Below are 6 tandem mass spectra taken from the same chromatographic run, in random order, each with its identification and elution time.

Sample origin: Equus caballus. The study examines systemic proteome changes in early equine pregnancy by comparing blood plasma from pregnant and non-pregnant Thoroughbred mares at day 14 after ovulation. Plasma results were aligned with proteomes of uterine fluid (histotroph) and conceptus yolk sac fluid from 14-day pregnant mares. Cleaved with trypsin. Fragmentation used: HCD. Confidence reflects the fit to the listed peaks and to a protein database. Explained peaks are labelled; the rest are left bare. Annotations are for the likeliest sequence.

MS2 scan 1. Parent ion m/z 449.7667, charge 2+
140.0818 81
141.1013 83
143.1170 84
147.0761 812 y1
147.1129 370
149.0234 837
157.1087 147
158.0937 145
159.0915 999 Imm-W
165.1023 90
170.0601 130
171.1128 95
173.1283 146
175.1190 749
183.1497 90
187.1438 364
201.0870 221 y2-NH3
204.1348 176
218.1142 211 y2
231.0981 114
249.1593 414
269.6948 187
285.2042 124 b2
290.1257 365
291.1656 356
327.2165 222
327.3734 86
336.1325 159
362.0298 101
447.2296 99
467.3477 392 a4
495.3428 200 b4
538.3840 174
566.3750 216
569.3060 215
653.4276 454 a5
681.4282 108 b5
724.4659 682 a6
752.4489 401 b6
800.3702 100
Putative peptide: RKPIWAQ
Confidence in the match: probable
RT: 37.2 min

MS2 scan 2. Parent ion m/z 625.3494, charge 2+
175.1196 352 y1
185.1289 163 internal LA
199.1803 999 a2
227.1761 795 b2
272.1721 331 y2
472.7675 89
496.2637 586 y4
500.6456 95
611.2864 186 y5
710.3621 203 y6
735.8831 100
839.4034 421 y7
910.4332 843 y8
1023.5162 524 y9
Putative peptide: LLLAEVDSHPR
Confidence in the match: confident
RT: 54.7 min

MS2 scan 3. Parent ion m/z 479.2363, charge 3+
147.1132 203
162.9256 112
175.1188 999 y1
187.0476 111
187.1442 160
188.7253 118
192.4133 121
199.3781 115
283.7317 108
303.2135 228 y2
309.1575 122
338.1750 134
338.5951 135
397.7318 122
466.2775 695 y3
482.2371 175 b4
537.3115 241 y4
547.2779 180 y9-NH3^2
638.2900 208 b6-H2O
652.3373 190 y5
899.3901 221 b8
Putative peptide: (pyro)-QDVRSSQDAYKR
Confidence in the match: confident
RT: 29.5 min

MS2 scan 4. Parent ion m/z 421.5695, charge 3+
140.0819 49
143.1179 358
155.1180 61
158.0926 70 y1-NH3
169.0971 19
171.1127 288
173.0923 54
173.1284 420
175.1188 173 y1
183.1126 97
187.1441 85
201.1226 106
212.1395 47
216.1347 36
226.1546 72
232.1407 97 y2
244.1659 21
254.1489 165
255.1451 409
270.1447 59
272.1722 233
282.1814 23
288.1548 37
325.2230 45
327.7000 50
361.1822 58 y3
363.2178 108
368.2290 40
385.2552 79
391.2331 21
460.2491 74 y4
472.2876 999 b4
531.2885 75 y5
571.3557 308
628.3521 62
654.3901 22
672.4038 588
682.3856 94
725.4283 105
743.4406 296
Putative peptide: MKVIYPAVEGR
Confidence in the match: confident
Probably mixed in: VATVSLPR, 2+, precursor 421.76. Ions: 171.1127 b2 | 272.1722 y2 | 385.2552 y3 | 571.3557 y5 | 672.4038 y6 | 743.4406 y7
RT: 52.8 min

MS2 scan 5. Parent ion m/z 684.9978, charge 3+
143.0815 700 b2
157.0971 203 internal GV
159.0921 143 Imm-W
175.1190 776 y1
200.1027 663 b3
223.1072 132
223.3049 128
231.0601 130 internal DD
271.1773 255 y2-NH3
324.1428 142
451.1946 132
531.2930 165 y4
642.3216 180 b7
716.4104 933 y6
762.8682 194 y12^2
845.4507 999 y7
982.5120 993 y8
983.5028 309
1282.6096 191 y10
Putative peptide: AAGVDDLENWHEGKENIR
Confidence in the match: confident
RT: 58.4 min

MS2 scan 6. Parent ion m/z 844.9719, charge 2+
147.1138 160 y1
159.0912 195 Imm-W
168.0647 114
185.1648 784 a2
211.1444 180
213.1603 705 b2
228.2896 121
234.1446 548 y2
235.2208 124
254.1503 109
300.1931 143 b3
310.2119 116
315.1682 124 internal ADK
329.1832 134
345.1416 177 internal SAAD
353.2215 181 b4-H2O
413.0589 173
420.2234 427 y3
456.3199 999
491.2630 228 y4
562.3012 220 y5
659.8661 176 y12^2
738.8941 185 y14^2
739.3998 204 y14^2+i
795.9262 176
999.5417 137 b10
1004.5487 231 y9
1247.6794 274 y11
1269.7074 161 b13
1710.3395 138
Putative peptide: VLSAADKTNVKAAWSK
Confidence in the match: confident
RT: 44.5 min